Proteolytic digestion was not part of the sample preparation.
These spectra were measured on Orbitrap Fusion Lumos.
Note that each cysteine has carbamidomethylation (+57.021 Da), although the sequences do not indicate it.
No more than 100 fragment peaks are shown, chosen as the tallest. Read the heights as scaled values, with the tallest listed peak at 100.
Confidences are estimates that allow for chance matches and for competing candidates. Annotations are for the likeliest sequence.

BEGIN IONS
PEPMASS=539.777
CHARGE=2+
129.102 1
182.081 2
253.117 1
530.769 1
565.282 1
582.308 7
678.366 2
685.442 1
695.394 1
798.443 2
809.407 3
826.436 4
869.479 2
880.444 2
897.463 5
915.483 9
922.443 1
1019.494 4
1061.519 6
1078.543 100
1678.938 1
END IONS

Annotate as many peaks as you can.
{"182.081": "y1", "253.117": "y2", "922.443": "y8", "582.308": "b5", "695.394": "b6", "826.436": "b7", "897.463": "b8", "565.282": "b5-NH3", "678.366": "b6-NH3", "809.407": "b7-NH3", "880.444": "b8-NH3", "798.443": "a7", "869.479": "a8", "530.769": "prec-H2O^2+", "1078.543": "prec"}

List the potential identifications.
RPRGDLMAY
Probability correct: 99%

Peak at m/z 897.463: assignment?
For m/z 897.463, the assignment is b8: the first 8 residues (RPRGDLMA), charge 1+.

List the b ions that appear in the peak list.
b5, b6, b7 and b8.